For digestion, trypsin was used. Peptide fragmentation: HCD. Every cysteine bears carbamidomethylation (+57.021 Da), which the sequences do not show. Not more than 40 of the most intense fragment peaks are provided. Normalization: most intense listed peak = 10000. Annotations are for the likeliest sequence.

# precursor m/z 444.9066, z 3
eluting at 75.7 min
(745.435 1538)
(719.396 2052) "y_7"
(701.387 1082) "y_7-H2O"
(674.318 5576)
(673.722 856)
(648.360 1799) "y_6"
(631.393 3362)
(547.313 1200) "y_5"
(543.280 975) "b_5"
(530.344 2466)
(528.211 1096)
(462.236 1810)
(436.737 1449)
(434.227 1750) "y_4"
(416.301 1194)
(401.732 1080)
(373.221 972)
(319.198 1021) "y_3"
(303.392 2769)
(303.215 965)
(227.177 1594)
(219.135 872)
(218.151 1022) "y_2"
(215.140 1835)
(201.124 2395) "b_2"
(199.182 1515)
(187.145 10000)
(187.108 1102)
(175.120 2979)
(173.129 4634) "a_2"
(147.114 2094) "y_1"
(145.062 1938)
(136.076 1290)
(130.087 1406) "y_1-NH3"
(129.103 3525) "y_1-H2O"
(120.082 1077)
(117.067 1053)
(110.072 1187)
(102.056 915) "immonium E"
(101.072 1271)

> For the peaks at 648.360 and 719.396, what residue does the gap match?
The residue matching the gap of 71.036 is alanine (A), residue mass 71.037.

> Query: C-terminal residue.
Lysine, written K.

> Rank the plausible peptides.
TVVNEAATLDTAK
Conf.: 0.99

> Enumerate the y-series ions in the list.
y1, y2, y3, y4, y5, y6 and y7.